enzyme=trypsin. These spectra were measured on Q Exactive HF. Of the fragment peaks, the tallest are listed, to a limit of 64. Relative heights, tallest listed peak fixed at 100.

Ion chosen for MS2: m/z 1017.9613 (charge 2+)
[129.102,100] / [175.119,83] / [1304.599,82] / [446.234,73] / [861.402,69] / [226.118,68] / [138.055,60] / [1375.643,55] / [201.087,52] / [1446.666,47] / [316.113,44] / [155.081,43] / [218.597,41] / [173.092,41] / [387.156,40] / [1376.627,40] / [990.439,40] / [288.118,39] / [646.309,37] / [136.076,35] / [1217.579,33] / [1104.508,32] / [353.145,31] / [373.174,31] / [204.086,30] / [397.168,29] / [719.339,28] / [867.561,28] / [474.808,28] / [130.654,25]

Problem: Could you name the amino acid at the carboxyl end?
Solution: R, arginine.

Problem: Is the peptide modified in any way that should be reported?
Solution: No reportable modification.

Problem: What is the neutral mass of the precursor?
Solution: Take the m/z, subtract 1.00728, multiply what remains by 2, and you get 2033.908 Da.

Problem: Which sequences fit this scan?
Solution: ATAESEAASNLESQAEGVDR
Confidence: firm, 99%

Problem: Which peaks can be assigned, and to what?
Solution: 155.08 [b_2-H2O]; 173.09 [b_2]; 175.12 [y_1]; 201.09 [int(AE)]; 226.12 [b_3-H2O]; 288.12 [int(AES)]; 373.17 [b_4]; 446.23 [y_4]; 646.31 [y_6]; 861.40 [y_8]; 990.44 [y_9]; 1217.58 [y_11]; 1304.60 [y_12]; 1375.64 [y_13]; 1446.67 [y_14]

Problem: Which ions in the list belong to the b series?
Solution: b2 and b4.

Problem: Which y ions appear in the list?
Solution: y1, y4, y6, y8, y9, y11, y12, y13 and y14.

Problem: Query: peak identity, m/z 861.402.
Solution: m/z 861.402 = y_8; the last 8 residues (SQAEGVDR), charge 1+.